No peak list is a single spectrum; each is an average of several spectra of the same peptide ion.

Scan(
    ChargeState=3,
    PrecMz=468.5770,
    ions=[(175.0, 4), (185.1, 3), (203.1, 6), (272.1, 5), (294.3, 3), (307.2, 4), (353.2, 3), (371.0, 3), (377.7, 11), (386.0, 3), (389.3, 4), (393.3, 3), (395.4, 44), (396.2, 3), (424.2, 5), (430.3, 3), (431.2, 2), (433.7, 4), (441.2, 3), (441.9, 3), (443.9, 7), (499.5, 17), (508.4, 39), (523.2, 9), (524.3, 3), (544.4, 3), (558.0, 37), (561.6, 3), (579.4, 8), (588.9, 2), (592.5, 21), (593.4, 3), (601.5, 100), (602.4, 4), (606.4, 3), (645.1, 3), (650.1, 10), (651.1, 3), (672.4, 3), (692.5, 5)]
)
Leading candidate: DSSVETLQLHFK - 99%
PTMs: none; Molecular formula: C62H98N16O21; From protein: Uncharacterized RNA-binding protein C365.04c (SPBC365.04c, Q9Y7Y3); Residues the ladder does not order: L9-H10, F11-K12
Explained peaks: y(10)^2 601.5 | y(8)^2 508.4 | y(9)^2 558.0 | y(10)-H2O^2 592.5 | y(8)-H2O^2 499.5 | y(7)^2 443.9 | b(2) 203.1 | b(4) 389.3 | y(4) 544.4 | y(2) 294.3 | y(5) 672.4 | y(6)^2 393.3 | y(11)^2 645.1 | b(2)-H2O 185.1

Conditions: The sample originates from Schizosaccharomyces pombe. Peptide fragmentation: CID. MS2 resolution: low (0.5 m/z tolerance).